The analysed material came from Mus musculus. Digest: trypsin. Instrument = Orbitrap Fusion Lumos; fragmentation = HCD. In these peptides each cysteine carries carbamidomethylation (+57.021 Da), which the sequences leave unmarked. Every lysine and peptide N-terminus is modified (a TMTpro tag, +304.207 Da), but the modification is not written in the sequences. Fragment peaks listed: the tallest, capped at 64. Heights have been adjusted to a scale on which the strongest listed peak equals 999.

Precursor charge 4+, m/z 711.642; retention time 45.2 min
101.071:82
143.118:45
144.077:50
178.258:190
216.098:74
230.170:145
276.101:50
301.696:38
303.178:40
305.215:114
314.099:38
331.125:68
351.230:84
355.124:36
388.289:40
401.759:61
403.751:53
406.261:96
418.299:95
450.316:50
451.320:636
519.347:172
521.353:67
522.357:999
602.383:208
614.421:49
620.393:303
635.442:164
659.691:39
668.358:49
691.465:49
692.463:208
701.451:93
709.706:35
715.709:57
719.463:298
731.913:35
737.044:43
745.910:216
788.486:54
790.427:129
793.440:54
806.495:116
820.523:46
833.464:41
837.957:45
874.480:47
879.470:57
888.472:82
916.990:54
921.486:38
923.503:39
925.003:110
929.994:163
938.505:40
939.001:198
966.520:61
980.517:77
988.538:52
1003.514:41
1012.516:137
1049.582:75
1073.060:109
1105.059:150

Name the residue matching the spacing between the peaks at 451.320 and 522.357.
The residue matching the gap of 71.037 is alanine (A), residue mass 71.037.

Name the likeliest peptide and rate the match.
TITVSQDEGVRPSTTM[+15.9949]QGLAK
ID confidence: 99%

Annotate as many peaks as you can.
522.357 (y2), 451.320 (y1), 620.393 (b3), 719.463 (b4), 745.910 (b11^2), 602.383 (b3-18), 692.463 (y4), 939.001 (b15^2), 519.347 (b2), 635.442 (y3), 929.994 (b15-18^2), 1105.059 (b18^2), 1012.516 (b16^2), 806.495 (b5), 305.215 (tag ion), 406.261 (b1), 701.451 (b4-18), 101.071 (immonium Q), 888.472 (b14^2), 1049.582 (b7), 216.098 (int(SQ)), 331.125 (int(SQD)), 879.470 (b14-18^2), 788.486 (b5-18), 276.101 (int(M[+15.9949]Q)), 691.465 (a4), 820.523 (y5), 837.957 (b13^2), 833.464 (y13^2), 1003.514 (b16-18^2)

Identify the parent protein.
3-ketoacyl-CoA thiolase A, peroxisomal (Acaa1a, Q921H8), residues 239 to 259 (not unique: other genes encoding it, 1).

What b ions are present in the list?
b1, b2, b3, b4, b5, b7, b11, b13, b14, b15, b16 and b18.

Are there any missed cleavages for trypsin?
None.